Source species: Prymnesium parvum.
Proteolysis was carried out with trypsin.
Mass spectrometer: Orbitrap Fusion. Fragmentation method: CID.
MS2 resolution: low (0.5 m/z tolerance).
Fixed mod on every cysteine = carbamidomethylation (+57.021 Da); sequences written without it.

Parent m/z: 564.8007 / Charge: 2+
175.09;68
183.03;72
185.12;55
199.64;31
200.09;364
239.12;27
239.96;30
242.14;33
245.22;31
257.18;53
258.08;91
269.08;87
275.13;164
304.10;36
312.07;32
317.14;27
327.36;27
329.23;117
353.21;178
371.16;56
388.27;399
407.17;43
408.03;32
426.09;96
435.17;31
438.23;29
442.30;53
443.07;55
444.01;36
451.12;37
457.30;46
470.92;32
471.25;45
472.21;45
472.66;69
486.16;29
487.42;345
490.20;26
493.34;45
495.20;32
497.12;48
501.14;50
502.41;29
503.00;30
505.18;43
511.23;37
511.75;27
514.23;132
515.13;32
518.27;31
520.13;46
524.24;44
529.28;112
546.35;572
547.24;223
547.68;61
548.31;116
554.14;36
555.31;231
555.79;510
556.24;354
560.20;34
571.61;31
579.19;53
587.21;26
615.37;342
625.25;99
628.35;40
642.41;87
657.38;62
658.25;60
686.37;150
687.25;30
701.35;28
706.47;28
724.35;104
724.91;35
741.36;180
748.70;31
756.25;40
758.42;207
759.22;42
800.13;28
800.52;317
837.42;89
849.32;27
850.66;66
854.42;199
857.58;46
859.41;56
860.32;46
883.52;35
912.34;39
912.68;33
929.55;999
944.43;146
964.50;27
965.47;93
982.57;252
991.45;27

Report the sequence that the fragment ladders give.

Charge 2+ and m/z 564.8007 put the neutral mass of the precursor at 1127.587 Da.

y series (read from the C-terminus; start 19.018, water plus a proton):
y2 275.13: +256.11 = maybe K/Q + K/Q
y3 388.27: +113.14 = L/I
y4 487.42: +99.15 = V
y5 615.37: +127.95 = K/Q
y6 686.37: +71.00 = A
y7 800.52: +114.15 = N
y8 929.55: +129.03 = E
Delta (MH+ - last y): 199.04 = perhaps A + K/Q (order unknown)

From a start of one proton (1.007), the b ions read from the N-terminal end:
b2 200.09: +199.08 = perhaps A + K/Q (order unknown)
b3 329.23: +129.14 = E
b5 514.23: +185.00 = perhaps A + N, or G + K/Q (order unknown)
b6 642.41: +128.18 = K/Q
b7 741.36: +98.95 = V
b8 854.42: +113.06 = L/I
b9 982.57: +128.15 = K/Q
Remainder from the last b ion to MH+ minus water: 128.01 = K/Q

Reading, N- to C-terminus: [199.08 Da]ENA(K/Q)VL(K/Q)(K/Q) (unresolved stretches are given as masses). Any L could be I.

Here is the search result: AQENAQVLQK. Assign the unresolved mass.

199.08 Da is AQ, whose residues add up to 199.096.
The peptide's calculated mass is 1127.593 Da.

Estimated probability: 99%
Identified fragments: 929.55 -> y8; 555.79 -> p-H2O 2+; 388.27 -> y3; 200.09 -> b2; 487.42 -> y4; 615.37 -> y5; 800.52 -> y7; 982.57 -> b9; 854.42 -> b8; 741.36 -> b7; 275.13 -> y2; 686.37 -> y6; 514.23 -> b5; 329.23 -> b3; 529.28 -> y9 2+; 724.35 -> b7-NH3; 625.25 -> b6-NH3; 426.09 -> b4-NH3; 965.47 -> b9-NH3; 258.08 -> y2-NH3; 837.42 -> b8-NH3; 642.41 -> b6; 183.03 -> b2-NH3; 257.18 -> y2-H2O; 515.13 -> b5 iso1; 312.07 -> b3-NH3; 687.25 -> y6 iso1; 964.50 -> b9-H2O